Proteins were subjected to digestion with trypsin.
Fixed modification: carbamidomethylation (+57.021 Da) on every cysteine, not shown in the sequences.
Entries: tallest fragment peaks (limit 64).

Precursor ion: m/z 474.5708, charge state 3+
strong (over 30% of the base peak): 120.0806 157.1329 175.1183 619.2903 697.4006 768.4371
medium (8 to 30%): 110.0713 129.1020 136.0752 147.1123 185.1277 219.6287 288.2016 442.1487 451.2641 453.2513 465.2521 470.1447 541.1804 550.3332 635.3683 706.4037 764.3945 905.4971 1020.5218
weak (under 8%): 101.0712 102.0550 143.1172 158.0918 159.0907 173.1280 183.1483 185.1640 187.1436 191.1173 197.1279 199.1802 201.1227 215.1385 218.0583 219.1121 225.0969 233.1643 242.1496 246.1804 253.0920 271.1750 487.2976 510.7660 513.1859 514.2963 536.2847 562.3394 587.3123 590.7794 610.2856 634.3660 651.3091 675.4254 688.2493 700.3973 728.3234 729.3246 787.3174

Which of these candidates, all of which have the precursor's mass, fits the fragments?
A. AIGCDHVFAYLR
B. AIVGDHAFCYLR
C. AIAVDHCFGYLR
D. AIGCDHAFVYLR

Answer: D
b and y ions that find a matching peak: 12 for A, 5 for B, 5 for C and 14 for D.

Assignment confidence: 99%
Annotation: 110.0713 (immonium H) | 120.0806 (immonium F) | 136.0752 (immonium Y) | 157.1329 (a_2) | 158.0918 (y_1-17) | 175.1183 (y_1) | 185.1277 (b_2) | 191.1173 (internal AF-28) | 218.0583 (internal GC) | 219.1121 (internal AF) | 225.0969 (internal DH-28) | 242.1496 (b_3) | 253.0920 (internal DH) | 271.1750 (y_2-17) | 288.2016 (y_2) | 451.2641 (y_3) | 453.2513 (y_7^2) | 470.1447 (internal GCDH) | 510.7660 (y_8^2) | 550.3332 (y_4) | 590.7794 (y_9^2) | 610.2856 (y_10-18^2) | 619.2903 (y_10^2) | 697.4006 (y_5) | 768.4371 (y_6) | 905.4971 (y_7) | 1020.5218 (y_8)